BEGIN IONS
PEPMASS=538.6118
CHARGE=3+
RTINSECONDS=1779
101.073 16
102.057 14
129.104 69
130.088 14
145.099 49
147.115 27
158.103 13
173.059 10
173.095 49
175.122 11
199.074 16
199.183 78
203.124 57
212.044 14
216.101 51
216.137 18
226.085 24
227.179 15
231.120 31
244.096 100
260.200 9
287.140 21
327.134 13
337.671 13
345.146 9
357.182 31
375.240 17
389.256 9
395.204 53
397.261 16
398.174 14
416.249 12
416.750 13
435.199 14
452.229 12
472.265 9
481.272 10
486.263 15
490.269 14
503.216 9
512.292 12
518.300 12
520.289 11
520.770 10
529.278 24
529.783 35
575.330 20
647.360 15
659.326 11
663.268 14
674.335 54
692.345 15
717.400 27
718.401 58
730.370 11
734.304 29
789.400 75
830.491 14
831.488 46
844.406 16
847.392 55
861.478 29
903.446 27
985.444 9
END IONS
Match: IIDGATAQNAM[+15.9949]N[+0.9840]HIK
Assignment confidence: 0.90
Modified residues: oxidation on M11 and deamidation on N12
Formula: C67H112N20O24S
Calculated monoisotopic mass: 1612.7879 Da
Share of listed intensity explained: 18%
Bond coverage: 8 of 14
Observed mass: 1612.814 Da
Order not shown by the fragments: D3-Q8
Matched peaks: imm(Q) 101.073, y1-H2O 129.104, y1-NH3 130.088, y1 147.115, a2 199.183, b2 227.179, y2 260.200, y3 397.261, y4 512.292, y5 659.326, y6 730.370, y7 844.406

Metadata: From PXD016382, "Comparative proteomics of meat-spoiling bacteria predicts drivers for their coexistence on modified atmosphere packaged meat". Sample conditions: material: bacterial cells; medium: meat simulation medium; time: exponential growth phase. Peptides were generated by digestion with trypsin. Instrument: Q Exactive HF-X; fragmentation: HCD.